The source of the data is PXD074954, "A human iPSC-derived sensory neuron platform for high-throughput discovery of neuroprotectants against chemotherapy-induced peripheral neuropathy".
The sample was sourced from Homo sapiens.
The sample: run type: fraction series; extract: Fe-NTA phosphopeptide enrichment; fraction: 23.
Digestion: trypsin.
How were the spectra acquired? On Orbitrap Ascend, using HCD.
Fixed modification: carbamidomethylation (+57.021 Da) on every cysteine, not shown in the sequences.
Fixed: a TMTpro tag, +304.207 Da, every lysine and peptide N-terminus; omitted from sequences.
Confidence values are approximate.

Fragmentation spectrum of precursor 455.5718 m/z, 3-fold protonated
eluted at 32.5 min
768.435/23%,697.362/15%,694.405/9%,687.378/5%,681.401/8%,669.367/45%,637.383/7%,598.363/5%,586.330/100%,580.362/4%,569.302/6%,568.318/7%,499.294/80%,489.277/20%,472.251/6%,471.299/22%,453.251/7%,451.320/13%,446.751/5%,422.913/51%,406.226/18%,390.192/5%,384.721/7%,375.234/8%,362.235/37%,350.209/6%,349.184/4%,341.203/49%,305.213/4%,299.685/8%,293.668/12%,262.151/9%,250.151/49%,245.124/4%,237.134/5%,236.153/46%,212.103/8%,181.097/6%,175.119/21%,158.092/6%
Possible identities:
  GHVT(+79.97)PNLSR - 99%
Modified residues: phosphorylation on T4
Theoretical neutral mass: 1363.6934 Da
Precursor error: +0.1 ppm
Protein: Protein Aster-A (GRAMD1A, Q96CP6)
Fragment annotation:
768.435/23% y7-H3PO4,697.362/15% none,694.405/9% none,687.378/5% none,681.401/8% b4-H3PO4,669.367/45% y6-H3PO4,637.383/7% none,598.363/5% b3,586.330/100% y5,580.362/4% none,569.302/6% y5-NH3,568.318/7% y5-H2O,499.294/80% b2,489.277/20% y4,472.251/6% y4-NH3,471.299/22% a2,453.251/7% y8-H3PO4^2,451.320/13% none,446.751/5% b6-H3PO4^2,422.913/51% p-H3PO4^3,406.226/18% none,390.192/5% b4^2,384.721/7% y7-H3PO4^2,375.234/8% y3,362.235/37% b1,350.209/6% none,349.184/4% none,341.203/49% b4-H3PO4^2,305.213/4% intact tag,299.685/8% b3^2,293.668/12% y5^2,262.151/9% y2,250.151/49% b2^2,245.124/4% y2-NH3,237.134/5% internal HV,236.153/46% none,212.103/8% internal PN,181.097/6% none,175.119/21% y1,158.092/6% y1-NH3